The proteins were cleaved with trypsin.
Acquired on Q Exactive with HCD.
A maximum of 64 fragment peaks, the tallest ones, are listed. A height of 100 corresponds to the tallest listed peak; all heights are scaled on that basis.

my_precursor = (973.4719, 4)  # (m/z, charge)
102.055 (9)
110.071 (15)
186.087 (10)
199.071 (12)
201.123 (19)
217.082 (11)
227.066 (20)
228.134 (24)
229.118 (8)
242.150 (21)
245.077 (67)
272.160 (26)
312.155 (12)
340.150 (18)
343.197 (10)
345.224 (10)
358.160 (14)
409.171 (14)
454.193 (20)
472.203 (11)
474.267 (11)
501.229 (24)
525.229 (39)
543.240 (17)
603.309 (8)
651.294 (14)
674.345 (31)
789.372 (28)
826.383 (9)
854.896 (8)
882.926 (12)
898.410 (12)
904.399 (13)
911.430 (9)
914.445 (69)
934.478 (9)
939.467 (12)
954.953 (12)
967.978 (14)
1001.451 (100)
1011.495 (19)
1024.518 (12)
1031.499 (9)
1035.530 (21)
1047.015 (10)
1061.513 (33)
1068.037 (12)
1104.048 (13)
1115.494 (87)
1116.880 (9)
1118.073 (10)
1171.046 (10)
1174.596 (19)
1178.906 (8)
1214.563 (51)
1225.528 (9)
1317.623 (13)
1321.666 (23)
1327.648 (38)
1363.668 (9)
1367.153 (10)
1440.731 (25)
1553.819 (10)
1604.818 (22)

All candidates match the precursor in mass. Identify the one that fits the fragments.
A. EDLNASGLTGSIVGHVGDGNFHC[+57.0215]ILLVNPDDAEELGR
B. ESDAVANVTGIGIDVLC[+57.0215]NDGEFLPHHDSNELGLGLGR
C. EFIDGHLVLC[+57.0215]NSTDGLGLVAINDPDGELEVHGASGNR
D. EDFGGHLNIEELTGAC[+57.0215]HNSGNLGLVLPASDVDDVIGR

Option A, EDLNASGLTGSIVGHVGDGNFHC[+57.0215]ILLVNPDDAEELGR. Compare the matched b and y ions: 21 for A, 2 for B, 0 for C and 3 for D.

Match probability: 99%
What each peak is: 102.055: a1, 110.071: H immonium, 186.087: internal NA, 201.123: internal SI, 217.082: a2, 227.066: b2-H2O, 228.134: internal LN, 229.118: internal DL, 245.077: b2, 272.160: internal GLT, 340.150: b3-H2O, 345.224: y3, 358.160: b3, 454.193: b4-H2O, 472.203: b4, 474.267: y4, 501.229: y9++, 525.229: b5-H2O, 543.240: b5, 603.309: y5, 674.345: y6, 789.372: y7, 904.399: y8, 1001.451: y9, 1115.494: y10, 1116.880: y32+++, 1171.046: y21++, 1214.563: y11, 1317.623: y24++, 1327.648: y12, 1367.153: y25++, 1440.731: y13, 1553.819: y14